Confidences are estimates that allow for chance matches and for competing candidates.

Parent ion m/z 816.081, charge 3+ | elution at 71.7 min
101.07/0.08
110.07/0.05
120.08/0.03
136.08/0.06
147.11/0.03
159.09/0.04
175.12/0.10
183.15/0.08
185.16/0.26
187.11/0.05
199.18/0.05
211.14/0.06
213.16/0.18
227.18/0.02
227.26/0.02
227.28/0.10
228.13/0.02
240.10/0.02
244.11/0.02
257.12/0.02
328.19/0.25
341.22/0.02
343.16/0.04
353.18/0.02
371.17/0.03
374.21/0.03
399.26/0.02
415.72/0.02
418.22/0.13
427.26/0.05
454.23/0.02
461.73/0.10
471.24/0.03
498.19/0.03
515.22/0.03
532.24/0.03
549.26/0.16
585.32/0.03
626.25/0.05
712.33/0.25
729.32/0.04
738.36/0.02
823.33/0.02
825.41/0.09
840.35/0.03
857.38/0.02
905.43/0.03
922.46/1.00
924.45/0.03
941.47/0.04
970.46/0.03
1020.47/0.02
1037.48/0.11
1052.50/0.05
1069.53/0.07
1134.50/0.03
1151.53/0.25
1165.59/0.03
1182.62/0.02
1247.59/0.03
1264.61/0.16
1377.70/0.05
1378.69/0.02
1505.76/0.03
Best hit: VLDVGTNNQQLLNDPLYMGWR
Estimated confidence: 99%
Other candidates: none in contention
Mods: none
Chemical formula: C108H168N30O33S
Backbone bonds with an ion: 15 of 20
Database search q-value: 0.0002
Specificity: one end was not made by the enzyme
Stretches of unproven order: V1-L2, G5-T6, N7-Q9, G19-W20
Assigned peaks: y1 175.12 | y3 418.22 | y4 549.26 | y5 712.33 | y6 825.41 | y7 922.46 | y7 2+ 461.73 | y8 1037.48 | y9 1151.53 | y10 1264.61 | y11 1377.70 | y12 1505.76 | b2 213.16 | b3 328.19 | b4 427.26 | b6 585.32 | b9 941.47 | b10 1069.53 | b11 1182.62 | y4-NH3 532.24 | y7-NH3 905.43 | y8-NH3 1020.47 | y9-NH3 1134.50 | y10-NH3 1247.59 | b9-NH3 924.45 | b10-NH3 1052.50 | b11-NH3 1165.59 | a2 185.16 | a4 399.26 | PL-CO internal 183.15 | LL-CO internal 199.18 | PL internal 211.14 | LL internal 227.18 | LN internal 228.13 | GW internal 244.11 | QQ internal 257.12 | LLN internal 341.22 | LND internal 343.16 | NQQ internal 371.17 | PLY internal 374.21 | Q immonium 101.07 | Y immonium 136.08 | W immonium 159.09

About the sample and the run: enzyme=trypsin. Which fragmentation method? HCD.